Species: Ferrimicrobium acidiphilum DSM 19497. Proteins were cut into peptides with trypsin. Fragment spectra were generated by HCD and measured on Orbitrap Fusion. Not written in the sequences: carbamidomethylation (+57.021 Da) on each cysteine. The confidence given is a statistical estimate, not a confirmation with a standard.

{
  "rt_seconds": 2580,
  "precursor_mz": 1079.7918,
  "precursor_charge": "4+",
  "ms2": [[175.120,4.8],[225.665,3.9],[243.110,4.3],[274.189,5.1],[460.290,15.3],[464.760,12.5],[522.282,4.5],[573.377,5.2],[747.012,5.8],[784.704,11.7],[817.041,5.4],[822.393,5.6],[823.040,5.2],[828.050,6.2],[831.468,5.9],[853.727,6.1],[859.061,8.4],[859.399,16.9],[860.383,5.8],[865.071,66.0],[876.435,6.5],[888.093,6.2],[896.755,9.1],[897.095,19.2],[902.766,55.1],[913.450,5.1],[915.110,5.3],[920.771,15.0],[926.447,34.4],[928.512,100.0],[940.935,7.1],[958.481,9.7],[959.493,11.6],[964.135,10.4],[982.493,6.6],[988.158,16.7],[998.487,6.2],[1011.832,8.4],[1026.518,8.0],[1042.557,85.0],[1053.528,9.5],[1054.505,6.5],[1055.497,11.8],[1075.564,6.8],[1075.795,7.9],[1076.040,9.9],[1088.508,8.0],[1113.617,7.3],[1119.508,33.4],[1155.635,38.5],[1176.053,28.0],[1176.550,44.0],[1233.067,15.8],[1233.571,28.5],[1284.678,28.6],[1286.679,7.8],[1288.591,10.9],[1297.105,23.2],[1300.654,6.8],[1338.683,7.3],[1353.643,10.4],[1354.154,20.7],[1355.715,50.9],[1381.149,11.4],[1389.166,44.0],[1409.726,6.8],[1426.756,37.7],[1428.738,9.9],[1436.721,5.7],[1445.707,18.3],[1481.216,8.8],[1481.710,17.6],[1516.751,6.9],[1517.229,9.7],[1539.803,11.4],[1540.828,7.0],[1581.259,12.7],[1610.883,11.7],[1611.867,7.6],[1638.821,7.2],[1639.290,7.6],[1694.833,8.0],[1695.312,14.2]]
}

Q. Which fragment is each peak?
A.
ion	m/z
y1	175.120
y2	274.189
y4	460.290
y5	573.377
y7	831.468
y8	928.512
y8²⁺	464.760
y9	1042.557
y10	1155.635
y11	1284.678
y12	1355.715
y13	1426.756
y15	1610.883
b12	1436.721
b15²⁺	876.435
b16²⁺	940.935
b19²⁺	1119.508
b20²⁺	1176.053
b21²⁺	1233.067
b21³⁺	822.393
b22²⁺	1297.105
b22³⁺	865.071
b23²⁺	1353.643
b23³⁺	902.766
b24²⁺	1389.166
b24³⁺	926.447
b25²⁺	1445.707
b25³⁺	964.135
b26²⁺	1481.216
b27²⁺	1516.751
b28²⁺	1581.259
b28³⁺	1054.505
b30²⁺	1694.833
y12-NH3	1338.683
y13-NH3	1409.726
b9-H2O	982.493
b22-NH3²⁺	1288.591
int. NQ	243.110
b20²⁺ iso1	1176.550
b21²⁺ iso1	1233.571
b23²⁺ iso1	1354.154
b26²⁺ iso1	1481.710

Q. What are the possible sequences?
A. ERVEQSLASIWHGEEENDQLNQLAIAAELNPEEISVVR (0.99)